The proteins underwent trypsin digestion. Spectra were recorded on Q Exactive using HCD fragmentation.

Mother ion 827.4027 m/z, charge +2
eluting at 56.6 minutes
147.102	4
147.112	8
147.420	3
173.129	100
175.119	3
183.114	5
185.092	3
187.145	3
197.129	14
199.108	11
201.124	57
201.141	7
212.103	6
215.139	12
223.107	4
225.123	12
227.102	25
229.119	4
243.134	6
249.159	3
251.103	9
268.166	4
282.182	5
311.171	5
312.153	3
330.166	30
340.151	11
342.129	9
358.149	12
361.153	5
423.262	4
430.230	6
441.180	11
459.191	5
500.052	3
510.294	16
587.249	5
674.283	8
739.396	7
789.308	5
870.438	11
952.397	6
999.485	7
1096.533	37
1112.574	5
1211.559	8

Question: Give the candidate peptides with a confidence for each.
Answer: SIELDPEMTQSYIK 99%

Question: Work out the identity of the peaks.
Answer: 147.112 -> y1 | 173.129 -> a2 | 183.114 -> b2-H2O | 199.108 -> internal PE-CO | 201.124 -> b2 | 215.139 -> internal IE-CO | 223.107 -> internal SY-CO | 225.123 -> internal IE-H2O | 227.102 -> internal PE | 229.119 -> internal LD | 243.134 -> internal IE | 251.103 -> internal SY | 312.153 -> b3-H2O | 330.166 -> b3 | 342.129 -> internal DPE | 361.153 -> internal MTQ | 423.262 -> y3 | 459.191 -> internal PEMT | 510.294 -> y4 | 587.249 -> internal PEMTQ | 674.283 -> internal PEMTQS | 739.396 -> y6 | 870.438 -> y7 | 999.485 -> y8 | 1096.533 -> y9 | 1211.559 -> y10

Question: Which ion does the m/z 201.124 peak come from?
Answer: m/z 201.124 is b2: the first 2 residues (SI), charge 1+.

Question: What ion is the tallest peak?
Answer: What appears at m/z 173.129 is a2, namely the first 2 residues (SI), charge 1+, minus CO.

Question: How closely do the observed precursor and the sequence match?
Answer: Theoretical m/z = 827.4056, thus error = -3.6 ppm.

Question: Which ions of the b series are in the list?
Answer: b2 and b3.